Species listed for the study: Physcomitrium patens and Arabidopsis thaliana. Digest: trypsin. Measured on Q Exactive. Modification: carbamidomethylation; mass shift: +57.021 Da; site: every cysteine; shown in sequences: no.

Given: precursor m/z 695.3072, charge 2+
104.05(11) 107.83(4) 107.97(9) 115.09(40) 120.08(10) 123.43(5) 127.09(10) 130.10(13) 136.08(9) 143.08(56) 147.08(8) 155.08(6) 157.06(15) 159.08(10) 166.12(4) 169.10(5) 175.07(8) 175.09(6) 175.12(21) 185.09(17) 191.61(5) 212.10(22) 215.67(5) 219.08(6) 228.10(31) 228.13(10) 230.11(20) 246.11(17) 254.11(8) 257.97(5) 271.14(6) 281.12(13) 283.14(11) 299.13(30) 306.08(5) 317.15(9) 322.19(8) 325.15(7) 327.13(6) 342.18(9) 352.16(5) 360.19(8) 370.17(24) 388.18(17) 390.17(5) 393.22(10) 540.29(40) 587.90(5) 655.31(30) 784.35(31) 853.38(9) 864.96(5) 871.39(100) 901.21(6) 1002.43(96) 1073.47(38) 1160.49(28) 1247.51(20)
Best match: AASSAMSEDFAFR
How sure: 99%
PTMs: none; Calculated monoisotopic mass: 1388.6031 Da; Error: -2.3 ppm; Share of listed intensity explained: 77%; Bonds covered: 11 of 12; Observed mass: 1388.600 Da; Order not shown by the fragments: none
Peaks accounted for:
- 175.12: y1
- 322.19: y2
- 393.22: y3
- 540.29: y4
- 655.31: y5
- 784.35: y6
- 871.39: y7
- 1002.43: y8
- 1073.47: y9
- 1160.49: y10
- 143.08: b2
- 230.11: b3
- 317.15: b4
- 388.18: b5
- 853.38: y7-H2O
- 212.10: b3-H2O
- 299.13: b4-H2O
- 370.17: b5-H2O
- 115.09: a2
- 360.19: a5
- 147.08: int(SS-CO)
- 157.06: int(SS-H2O)
- 159.08: int(AS)
- 175.07: int(SS)
- 219.08: int(MS)
- 228.10: int(ASS-H2O)
- 246.11: int(ASS)
- 104.05: M immonium
- 120.08: F immonium